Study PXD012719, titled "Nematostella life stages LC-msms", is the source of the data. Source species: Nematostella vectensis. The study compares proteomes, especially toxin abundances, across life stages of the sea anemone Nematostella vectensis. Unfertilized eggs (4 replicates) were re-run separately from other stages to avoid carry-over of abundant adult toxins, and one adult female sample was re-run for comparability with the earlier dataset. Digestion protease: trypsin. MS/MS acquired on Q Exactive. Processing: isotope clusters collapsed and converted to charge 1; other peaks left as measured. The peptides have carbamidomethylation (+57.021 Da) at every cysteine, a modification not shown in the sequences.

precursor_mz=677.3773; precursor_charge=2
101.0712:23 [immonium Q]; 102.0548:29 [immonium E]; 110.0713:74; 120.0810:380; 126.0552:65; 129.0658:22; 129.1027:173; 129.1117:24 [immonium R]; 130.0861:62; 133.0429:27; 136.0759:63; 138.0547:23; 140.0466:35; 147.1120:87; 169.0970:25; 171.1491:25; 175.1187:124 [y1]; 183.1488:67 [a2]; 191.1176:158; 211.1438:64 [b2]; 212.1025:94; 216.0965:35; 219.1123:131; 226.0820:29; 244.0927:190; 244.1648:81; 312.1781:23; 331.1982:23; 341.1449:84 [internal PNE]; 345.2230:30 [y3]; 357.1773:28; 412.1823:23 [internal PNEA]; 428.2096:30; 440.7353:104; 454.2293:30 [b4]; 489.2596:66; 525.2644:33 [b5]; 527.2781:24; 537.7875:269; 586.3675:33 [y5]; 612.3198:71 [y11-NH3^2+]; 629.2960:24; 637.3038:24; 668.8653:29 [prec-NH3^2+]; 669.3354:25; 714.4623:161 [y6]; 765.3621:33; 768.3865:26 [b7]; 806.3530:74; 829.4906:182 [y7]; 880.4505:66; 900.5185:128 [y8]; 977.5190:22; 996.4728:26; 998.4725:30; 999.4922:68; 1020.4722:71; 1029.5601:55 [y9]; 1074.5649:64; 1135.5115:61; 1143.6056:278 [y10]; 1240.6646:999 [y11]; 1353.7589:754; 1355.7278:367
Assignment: IPNEAN[Deamidated]KQIGLR
P(correct): 99%
PTMs: deamidation on N6
Formula: C58H100N18O19
Theoretical neutral mass: 1352.7412 Da
Intensity explained: 38%
Source protein: Vitellogenin (NEMVEDRAFT_v1g205229, A7S177)
Measured neutral mass: 1352.740 Da